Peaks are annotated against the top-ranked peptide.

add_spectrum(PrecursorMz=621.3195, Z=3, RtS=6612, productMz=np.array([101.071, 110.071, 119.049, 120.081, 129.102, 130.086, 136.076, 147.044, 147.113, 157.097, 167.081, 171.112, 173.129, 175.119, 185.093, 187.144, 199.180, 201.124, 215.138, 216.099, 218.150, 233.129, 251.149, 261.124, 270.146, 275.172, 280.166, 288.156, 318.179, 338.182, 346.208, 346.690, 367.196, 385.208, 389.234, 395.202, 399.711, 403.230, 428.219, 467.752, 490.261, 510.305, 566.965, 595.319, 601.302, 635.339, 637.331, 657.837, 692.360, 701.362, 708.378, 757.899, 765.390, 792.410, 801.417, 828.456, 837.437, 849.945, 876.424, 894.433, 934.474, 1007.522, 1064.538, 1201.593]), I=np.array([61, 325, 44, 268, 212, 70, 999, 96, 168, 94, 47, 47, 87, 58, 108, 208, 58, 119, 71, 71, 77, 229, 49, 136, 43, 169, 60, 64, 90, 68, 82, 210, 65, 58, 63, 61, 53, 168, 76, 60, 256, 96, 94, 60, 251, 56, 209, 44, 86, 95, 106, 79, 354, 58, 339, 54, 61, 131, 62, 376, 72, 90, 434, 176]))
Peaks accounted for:
imm H: 110.071
imm F: 120.081
y1-H2O: 129.102
y1-NH3: 130.086
imm Y: 136.076
y1: 147.113
int PS-CO: 157.097
int PS-H2O: 167.081
int GI: 171.112
int PS: 185.093
y2-NH3: 201.124
int SGA: 216.099
y2: 218.150
a2: 233.129
int LH: 251.149
b2: 261.124
int SLS-H2O: 270.146
y3: 275.172
int SLS: 288.156
int SLH: 338.182
y4: 346.208
int PSLS: 385.208
int SLHG: 395.202
b7++: 399.711
y5: 403.230
b8++: 428.219
y6: 490.261
y18+++: 566.965
y13++: 601.302
y7: 637.331
y15-H2O++: 692.360
y15++: 701.362
y16++: 757.899
y9: 765.390
y17-H2O++: 792.410
y17++: 801.417
y18++: 849.945
y10-H2O: 876.424
y10: 894.433
y11: 1007.522
y12: 1064.538
y13: 1201.593
Possible peptides:
1. YPSLSLHGIEGAFSGAGAK | 0.99
PTMs: none
Precursor mass error: -0.2 ppm
Share of listed intensity explained: 80%
Bond coverage: 16 of 18
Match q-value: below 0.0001
Source protein: Peptidase M20 dimerisation domain-containing protein (DPMN_000796, A0A9D4RS62)

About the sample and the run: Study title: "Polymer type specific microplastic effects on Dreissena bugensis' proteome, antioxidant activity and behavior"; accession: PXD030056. Taxon: Dreissena rostriformis bugensis. The sample: material: digestive gland. The digesting enzyme was trypsin. The instrument used was Q Exactive HF-X.